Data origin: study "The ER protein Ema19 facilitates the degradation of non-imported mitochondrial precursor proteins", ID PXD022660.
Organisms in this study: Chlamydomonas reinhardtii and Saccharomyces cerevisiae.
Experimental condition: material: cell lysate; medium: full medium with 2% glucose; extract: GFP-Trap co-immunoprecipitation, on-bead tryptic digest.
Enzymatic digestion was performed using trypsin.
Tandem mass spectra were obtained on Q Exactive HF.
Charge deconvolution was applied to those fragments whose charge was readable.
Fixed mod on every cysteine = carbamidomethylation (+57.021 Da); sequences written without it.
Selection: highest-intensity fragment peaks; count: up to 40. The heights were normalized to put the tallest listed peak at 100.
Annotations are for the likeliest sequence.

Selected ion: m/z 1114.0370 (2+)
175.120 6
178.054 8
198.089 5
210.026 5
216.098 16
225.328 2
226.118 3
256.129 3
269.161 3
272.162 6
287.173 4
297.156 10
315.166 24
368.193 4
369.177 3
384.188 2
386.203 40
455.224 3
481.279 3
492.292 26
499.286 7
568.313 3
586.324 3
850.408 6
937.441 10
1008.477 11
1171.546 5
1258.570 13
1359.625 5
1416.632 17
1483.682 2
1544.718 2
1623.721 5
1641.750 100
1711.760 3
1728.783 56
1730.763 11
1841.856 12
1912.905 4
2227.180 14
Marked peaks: y1 +R = 175.120, y4 +GFI = 492.292, y8 = 850.408, y9 +S = 937.441, y10 +A = 1008.477, y11 +Y = 1171.546, y12 +S = 1258.570, y13 +T = 1359.625, y14 +G = 1416.632, y15 +Q = 1544.718, y16 +P = 1641.750, y17 +S = 1728.783, y18 +I = 1841.856, y19 +A = 1912.905, b2 +NT = 216.098, b3 +V = 315.166, b4 +A = 386.203, b5 +I = 499.286, b6 +S = 586.324, y16-H2O = 1623.721, y17-NH3 = 1711.760, b2-H2O = 198.089, b3-H2O = 297.156, b4-H2O = 368.193, b4-NH3 = 369.177, b5-H2O = 481.279, b6-H2O = 568.313, a3 = 287.173, int. PQ = 226.118, int. TVA = 272.162, int. PQGT = 384.188
Sequence: NTVAISPQGTSYASGGEDGFIR
Confidence: 99%
Modifications: none
Elemental formula: C95H147N27O35
Calculated mass: 2226.0553 Da
Mass error: +1.9 ppm
Cleavages seen: 15 of 21
Protein match: Eukaryotic translation initiation factor 3 subunit I (TIF34, P40217)
Taxon: Saccharomyces cerevisiae
Peptide ends: one end was not made by the enzyme
Order not fixed by the main ion series: N1-T2, G15-D18, G19-I21